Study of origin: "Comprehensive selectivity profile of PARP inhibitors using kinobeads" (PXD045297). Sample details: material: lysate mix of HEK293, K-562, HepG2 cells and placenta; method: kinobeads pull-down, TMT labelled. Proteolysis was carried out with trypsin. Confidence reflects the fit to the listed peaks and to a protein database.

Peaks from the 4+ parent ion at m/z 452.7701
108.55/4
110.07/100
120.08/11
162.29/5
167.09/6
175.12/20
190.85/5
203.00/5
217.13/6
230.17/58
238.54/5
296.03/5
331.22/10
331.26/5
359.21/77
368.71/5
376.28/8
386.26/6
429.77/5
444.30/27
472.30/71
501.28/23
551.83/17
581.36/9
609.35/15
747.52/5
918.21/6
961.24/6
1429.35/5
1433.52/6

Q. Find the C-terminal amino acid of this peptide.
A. Arginine, i.e. R.

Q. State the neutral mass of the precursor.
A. (m/z − 1.00728) × 4 = 1807.051 Da.

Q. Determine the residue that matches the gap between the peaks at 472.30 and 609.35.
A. The distance between the peaks is 137.05, which fits the residue mass of histidine (H), 137.06.

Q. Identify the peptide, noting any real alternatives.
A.
1) (tmt)-EIHPPFK(tmt)PATGR 0.99

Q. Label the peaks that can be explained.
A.
- 110.07: Imm-H
- 120.08: Imm-F
- 175.12: y1
- 230.17: tag ion
- 331.22: a1
- 359.21: b1
- 429.77: y6++
- 444.30: a2
- 472.30: b2
- 501.28: y5
- 551.83: y8++
- 581.36: a3
- 609.35: b3

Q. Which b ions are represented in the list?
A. b1, b2 and b3.

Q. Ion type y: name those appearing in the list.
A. y1, y5, y6 and y8.